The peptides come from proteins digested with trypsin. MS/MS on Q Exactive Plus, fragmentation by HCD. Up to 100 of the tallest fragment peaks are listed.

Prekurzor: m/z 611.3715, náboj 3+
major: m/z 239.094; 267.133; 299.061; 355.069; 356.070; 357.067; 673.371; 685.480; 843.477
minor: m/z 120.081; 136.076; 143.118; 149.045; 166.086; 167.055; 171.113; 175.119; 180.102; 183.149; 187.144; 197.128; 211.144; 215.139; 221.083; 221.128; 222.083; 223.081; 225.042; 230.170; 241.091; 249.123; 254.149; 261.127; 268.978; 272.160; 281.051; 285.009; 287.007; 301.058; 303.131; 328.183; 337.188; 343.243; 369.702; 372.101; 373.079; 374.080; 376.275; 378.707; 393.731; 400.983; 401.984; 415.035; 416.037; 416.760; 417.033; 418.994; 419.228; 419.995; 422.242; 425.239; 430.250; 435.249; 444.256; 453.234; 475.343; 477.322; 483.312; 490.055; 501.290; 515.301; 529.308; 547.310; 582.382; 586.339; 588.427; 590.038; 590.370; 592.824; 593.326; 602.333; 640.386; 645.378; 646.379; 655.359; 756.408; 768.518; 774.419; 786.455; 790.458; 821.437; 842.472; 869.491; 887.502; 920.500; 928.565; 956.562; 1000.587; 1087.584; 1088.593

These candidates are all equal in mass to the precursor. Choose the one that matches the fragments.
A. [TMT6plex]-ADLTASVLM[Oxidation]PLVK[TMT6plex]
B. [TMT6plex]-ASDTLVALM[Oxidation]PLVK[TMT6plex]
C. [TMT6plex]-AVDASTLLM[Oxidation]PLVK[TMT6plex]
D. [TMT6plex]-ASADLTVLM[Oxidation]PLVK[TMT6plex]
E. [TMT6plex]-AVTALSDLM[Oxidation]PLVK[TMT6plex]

Choice C, [TMT6plex]-AVDASTLLM[Oxidation]PLVK[TMT6plex]. Matched b and y ion counts: 8 for A, 8 for B, 12 for C, 8 for D and 8 for E.

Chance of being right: 99%
Ion assignments: cleaved tag = 230.170, y4++ = 343.243, y1+ = 376.275, y5++ = 416.760, y2+ = 475.343, b3+ = 515.301, b4+ = 586.339, y3+ = 588.427, parent-CH4SO+++ = 590.038, parent-CH4SO+++ isotope = 590.370, a5+ = 645.378, b5-H2O+ = 655.359, b5+ = 673.371, y4+ = 685.480, b6-H2O+ = 756.408, y5-CH4SO+ = 768.518, b6+ = 774.419, b7-H2O+ = 869.491, b7+ = 887.502, y6-NH3+ = 928.565, b8+ = 1000.587